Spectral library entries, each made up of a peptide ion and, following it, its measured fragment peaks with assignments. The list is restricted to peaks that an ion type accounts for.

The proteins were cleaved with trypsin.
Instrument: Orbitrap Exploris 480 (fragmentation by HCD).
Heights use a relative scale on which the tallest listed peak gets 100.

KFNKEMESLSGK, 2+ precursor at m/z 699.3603
129.103 100 y1-18
130.087 17 y1-17
147.114 16 y1
204.135 33 y2
291.168 35 y3
491.285 19 y5
635.312 29 y11^2
690.345 36 parent-18^2
690.854 72 parent-17^2
751.366 34 y7
880.406 34 y8
1008.485 15 y9
1122.547 51 y10
1269.611 27 y11
Match probability: 99%

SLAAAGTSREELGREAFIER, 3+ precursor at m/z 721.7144
112.088 8 immonium R-17
173.130 66 a2
175.120 91 y1
201.125 60 b2
272.163 29 b3
343.200 10 b4
545.806 73 y9^2
610.326 40 y10^2
635.356 9 y5
655.007 14 y18^3
700.373 23 b14^2
715.707 71 parent-18^3
764.407 11 y6
764.891 9 b15^2
765.395 16 b15^2 M+1
800.410 10 b16^2
838.425 11 y14-17^2
838.919 14 y14-17^2 M+1
866.941 67 y15-17^2
875.463 21 y15^2
902.457 55 y16-17^2
930.491 10 b18^2
937.974 52 y17-17^2
946.497 22 y17^2
973.495 89 y18-17^2
982.009 24 y18^2
982.511 39 y18^2 M+1
995.013 100 b19^2
1073.517 35 b11
Match probability: 99%

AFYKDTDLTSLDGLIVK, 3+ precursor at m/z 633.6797
120.081 100 immonium F
129.103 82 y1-18
130.088 13 y1-17
136.076 68 immonium Y
147.114 38 y1
191.120 49 a2
219.116 20 b2
246.183 24 y2
286.144 13 internal-LDG
399.225 12 internal-LDGL
519.257 9 b9-18^2
529.376 24 y5
627.674 18 parent-18^3
644.403 61 y6
757.484 40 y7
841.381 60 b7
844.529 67 y8
954.467 24 b8
Match probability: 99%